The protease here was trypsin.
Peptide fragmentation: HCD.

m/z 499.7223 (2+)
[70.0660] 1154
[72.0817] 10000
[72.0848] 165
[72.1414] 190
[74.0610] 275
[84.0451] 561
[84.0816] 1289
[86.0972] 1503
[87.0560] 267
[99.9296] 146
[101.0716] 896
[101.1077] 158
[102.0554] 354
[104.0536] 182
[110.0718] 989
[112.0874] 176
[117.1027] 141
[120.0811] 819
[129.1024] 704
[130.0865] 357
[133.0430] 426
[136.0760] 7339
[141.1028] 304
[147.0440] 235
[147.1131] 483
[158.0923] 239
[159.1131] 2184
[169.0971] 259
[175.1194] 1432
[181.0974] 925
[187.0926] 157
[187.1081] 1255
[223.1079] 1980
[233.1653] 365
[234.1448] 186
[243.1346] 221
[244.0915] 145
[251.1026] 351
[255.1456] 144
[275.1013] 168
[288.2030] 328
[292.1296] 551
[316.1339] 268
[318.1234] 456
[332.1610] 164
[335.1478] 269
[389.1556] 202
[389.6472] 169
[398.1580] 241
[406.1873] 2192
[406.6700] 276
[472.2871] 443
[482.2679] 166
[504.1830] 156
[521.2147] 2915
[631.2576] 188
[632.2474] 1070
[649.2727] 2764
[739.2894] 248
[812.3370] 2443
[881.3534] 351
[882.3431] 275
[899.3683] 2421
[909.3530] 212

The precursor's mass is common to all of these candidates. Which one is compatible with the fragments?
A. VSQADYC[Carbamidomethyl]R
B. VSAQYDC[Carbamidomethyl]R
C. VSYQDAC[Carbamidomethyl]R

Answer: C (VSYQDAC[Carbamidomethyl]R). In terms of matched b and y ions, the counts are 6 for A, 6 for B and 9 for C.

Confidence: near certain, 99%
Peak labels: 72.0817 = imm(V), 136.0760 = imm(Y), 521.2147 = y4, 649.2727 = y5, 812.3370 = y6, 899.3683 = y7, 406.1873 = y3, 159.1131 = a2, 223.1079 = internal SY-CO, 175.1194 = y1, 187.1081 = b2, 632.2474 = y5-NH3, 101.0716 = imm(Q), 84.0451 = imm(Q-NH3), 292.1296 = internal YQ, 318.1234 = y2-NH3, 133.0430 = imm(C(cam)), 251.1026 = internal SY, 881.3534 = y7-H2O, 406.6700 = y6^2+, 882.3431 = y7-NH3, 335.1478 = y2, 316.1339 = y5-H2O^2+, 169.0971 = b2-H2O, 398.1580 = y6-NH3^2+, 158.0923 = y1-NH3, 631.2576 = y5-H2O, 112.0874 = imm(R-NH3), 332.1610 = b3-H2O, 504.1830 = y4-NH3, 244.0915 = internal QD